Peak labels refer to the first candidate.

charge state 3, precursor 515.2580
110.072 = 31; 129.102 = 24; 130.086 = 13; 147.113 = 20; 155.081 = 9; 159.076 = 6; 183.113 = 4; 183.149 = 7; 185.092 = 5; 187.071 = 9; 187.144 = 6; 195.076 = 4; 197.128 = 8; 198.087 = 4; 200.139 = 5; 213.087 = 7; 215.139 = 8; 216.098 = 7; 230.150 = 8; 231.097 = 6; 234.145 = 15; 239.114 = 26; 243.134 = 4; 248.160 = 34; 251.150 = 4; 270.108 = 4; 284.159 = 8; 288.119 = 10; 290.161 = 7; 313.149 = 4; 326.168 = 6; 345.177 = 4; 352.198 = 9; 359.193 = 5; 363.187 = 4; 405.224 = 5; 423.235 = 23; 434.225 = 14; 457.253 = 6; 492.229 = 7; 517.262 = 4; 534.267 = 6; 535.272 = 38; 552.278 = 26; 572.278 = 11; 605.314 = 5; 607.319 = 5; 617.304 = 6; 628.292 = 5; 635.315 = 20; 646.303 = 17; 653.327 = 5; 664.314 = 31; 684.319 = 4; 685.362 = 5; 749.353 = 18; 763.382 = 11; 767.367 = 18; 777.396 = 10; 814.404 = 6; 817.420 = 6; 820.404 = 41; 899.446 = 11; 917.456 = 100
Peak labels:
y1 147.113
y2 248.160
y4 434.225
y5 535.272
y6 664.314
y7 777.396
b2 239.114
b3 352.198
b4 423.235
b5 552.278
b6 653.327
b7 767.367
y1-18 129.102
y1-17 130.086
y2-18 230.150
y3-18 359.193
y5-18 517.262
y6-18 646.303
b4-18 405.224
b5-18 534.267
b6-18 635.315
b7-18 749.353
internal-TG 159.076
internal-GE 187.071
internal-TL-28 187.144
internal-TL-18 197.128
internal-TN-18 198.087
internal-ET-18 213.087
internal-TL 215.139
internal-TN 216.098
internal-ET 231.097
internal-IE 243.134
internal-ETG-18 270.108
internal-ETG 288.119
imm(H) 110.072
Putative peptide: HTLAETNIETGETK
ID confidence: 99%
Molecular formula: C64H106N18O26
Calculated mass: 1542.7526 Da
Error: -0.3 ppm
Intensity explained: 61%
Residues whose order the peaks leave open: H1-T2, G11-E12

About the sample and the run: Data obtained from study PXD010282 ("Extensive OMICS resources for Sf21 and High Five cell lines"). Species in the dataset: Spodoptera frugiperda and Trichoplusia ni. The sample: strain: Sf21; material: cells; extract: tryptic peptides, high pH reversed-phase prefractionated; method: MaxQuant Andromeda peak list, HCD FTMS. Digestion was done with trypsin. These are deconvoluted peaks, so an ion of higher charge, the precursor included, can appear at its 1+ m/z.